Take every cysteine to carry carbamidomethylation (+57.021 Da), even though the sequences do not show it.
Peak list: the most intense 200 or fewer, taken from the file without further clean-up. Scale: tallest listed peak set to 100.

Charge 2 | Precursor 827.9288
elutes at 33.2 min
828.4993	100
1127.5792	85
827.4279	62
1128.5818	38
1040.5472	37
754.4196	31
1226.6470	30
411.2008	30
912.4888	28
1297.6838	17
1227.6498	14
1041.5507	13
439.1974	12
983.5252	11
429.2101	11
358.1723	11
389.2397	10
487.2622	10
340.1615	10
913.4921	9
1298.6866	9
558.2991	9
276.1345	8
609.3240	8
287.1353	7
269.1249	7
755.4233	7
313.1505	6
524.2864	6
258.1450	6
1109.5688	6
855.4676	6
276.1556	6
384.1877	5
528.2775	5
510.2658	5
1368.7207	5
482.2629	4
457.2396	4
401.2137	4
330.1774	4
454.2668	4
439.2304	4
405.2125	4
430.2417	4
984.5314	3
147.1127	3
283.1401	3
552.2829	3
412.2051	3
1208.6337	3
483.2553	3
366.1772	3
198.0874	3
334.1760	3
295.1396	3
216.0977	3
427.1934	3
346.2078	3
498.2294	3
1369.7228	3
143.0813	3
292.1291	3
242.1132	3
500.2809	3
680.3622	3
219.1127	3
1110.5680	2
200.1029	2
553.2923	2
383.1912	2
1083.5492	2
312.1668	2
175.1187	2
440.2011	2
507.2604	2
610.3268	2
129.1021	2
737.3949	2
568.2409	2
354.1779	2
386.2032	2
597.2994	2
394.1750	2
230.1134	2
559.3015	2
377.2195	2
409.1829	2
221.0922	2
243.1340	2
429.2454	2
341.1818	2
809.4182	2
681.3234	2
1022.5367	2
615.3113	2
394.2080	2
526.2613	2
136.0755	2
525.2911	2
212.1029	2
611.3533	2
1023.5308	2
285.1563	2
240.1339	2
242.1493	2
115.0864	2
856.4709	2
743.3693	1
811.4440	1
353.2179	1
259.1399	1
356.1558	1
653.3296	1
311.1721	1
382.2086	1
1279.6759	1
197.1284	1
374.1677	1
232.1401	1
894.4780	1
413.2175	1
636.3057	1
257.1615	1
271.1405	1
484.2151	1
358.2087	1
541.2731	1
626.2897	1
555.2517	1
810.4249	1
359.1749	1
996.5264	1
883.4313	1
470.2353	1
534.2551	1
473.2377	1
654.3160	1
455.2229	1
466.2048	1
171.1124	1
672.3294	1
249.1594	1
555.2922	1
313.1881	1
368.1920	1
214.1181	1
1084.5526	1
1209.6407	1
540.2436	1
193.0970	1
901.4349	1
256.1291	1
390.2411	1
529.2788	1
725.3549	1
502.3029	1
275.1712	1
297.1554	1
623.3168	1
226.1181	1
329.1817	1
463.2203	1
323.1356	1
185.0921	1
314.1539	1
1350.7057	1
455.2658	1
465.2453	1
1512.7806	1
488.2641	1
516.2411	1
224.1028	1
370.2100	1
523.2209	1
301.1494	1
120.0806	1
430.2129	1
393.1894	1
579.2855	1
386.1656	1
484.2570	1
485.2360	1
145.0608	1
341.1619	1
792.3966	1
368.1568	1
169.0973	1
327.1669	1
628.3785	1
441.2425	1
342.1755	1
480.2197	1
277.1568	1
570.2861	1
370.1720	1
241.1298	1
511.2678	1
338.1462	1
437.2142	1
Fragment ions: 175.1187 (y1+ +R) | 232.1401 (y2+ +G) | 430.2417 (y4+ +PT) | 487.2622 (y5+ +G) | 558.2991 (y6+ +A) | 754.4196 (y8+ +PV) | 855.4676 (y9+ +T) | 912.4888 (y10+ +G) | 983.5252 (y11+ +A) | 1040.5472 (y12+ +G) | 1127.5792 (y13+ +S) | 1226.6470 (y14+ +V) | 1297.6838 (y15+ +A) | 1368.7207 (y16+ +A) | 1512.7806 (y18+ +GS) | 143.0813 (b2+ +AA) | 200.1029 (b3+ +G) | 287.1353 (b4+ +S) | 358.1723 (b5+ +A) | 429.2101 (b6+ +A) | 528.2775 (b7+ +V) | 615.3113 (b8+ +S) | 672.3294 (b9+ +G) | 743.3693 (b10+ +A) | 901.4349 (b12+ +GT) | 413.2175 (y4-NH3+) | 470.2353 (y5-NH3+) | 541.2731 (y6-NH3+) | 737.3949 (y8-NH3+) | 894.4780 (y10-H2O+) | 1022.5367 (y12-H2O+) | 1109.5688 (y13-H2O+) | 555.2922 (y13-H2O++) | 1208.6337 (y14-H2O+) | 1279.6759 (y15-H2O+) | 1350.7057 (y16-H2O+) | 269.1249 (b4-H2O+) | 340.1615 (b5-H2O+) | 411.2008 (b6-H2O+) | 510.2658 (b7-H2O+) | 597.2994 (b8-H2O+) | 654.3160 (b9-H2O+) | 725.3549 (b10-H2O+) | 883.4313 (b12-H2O+) | 115.0864 (a2+) | 259.1399 (a4+) | 330.1774 (a5+) | 401.2137 (a6+) | 500.2809 (a7+) | 145.0608 (int(GS)) | 171.1124 (int(AV)) | 197.1284 (int(PV)) | 198.0874 (int(AGS-H2O)) | 212.1029 (int(SAA-H2O)) | 216.0977 (int(AGS)) | 226.1181 (int(AGP)) | 230.1134 (int(SAA)) | 240.1339 (int(AVS-H2O)) | 242.1493 (int(AAV)) | 256.1291 (int(GTP)) | 258.1450 (int(AVS)) | 313.1505 (int(GPTG)) | 327.1669 (int(AGTP)) | 329.1817 (int(SAAV)) | 314.1539 (int(GPTG) iso1) | 341.1619 (b5-H2O+ iso1) | 359.1749 (b5+ iso1) | 412.2051 (b6-H2O+ iso1) | 430.2129 (b6+ iso1) | 488.2641 (y5+ iso1) | 511.2678 (b7-H2O+ iso1) | 529.2788 (b7+ iso1) | 559.3015 (y6+ iso1) | 755.4233 (y8+ iso1) | 856.4709 (y9+ iso1) | 913.4921 (y10+ iso1) | 984.5314 (y11+ iso1) | 1041.5507 (y12+ iso1) | 1110.5680 (y13-H2O+ iso1) | 1128.5818 (y13+ iso1) | 1209.6407 (y14-H2O+ iso1) | 1227.6498 (y14+ iso1) | 1298.6866 (y15+ iso1) | 1369.7228 (y16+ iso1)
Top hit: AAGSAAVSGAGTPVAGPTGR (confident)
PTMs: none
Chemical formula: C68H115N23O25
Monoisotopic mass: 1653.8434 Da
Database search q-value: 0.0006
Species: Mus musculus
Measured neutral mass: 1653.843 Da
Stretches of unproven order: P13-V14, P17-T18

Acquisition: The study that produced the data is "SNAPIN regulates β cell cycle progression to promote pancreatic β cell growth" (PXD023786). Species of origin: Mus musculus. The study asks how SNAPIN promotes pancreatic beta cell growth. Flag-tagged SNAPIN or an empty vector was expressed in mouse Min6 beta cells and immunoprecipitated with Flag beads in triplicate, and the bound proteins were identified by LC-MS/MS to find SNAPIN-interacting proteins. Sample details: strain: Min6; material: pancreatic beta cell line cells; treatment: anti-Flag pull-down; extract: Flag immunoprecipitation eluate. Digestion enzyme: trypsin. Instrument used: Orbitrap Fusion Lumos. Fragmentation used: HCD.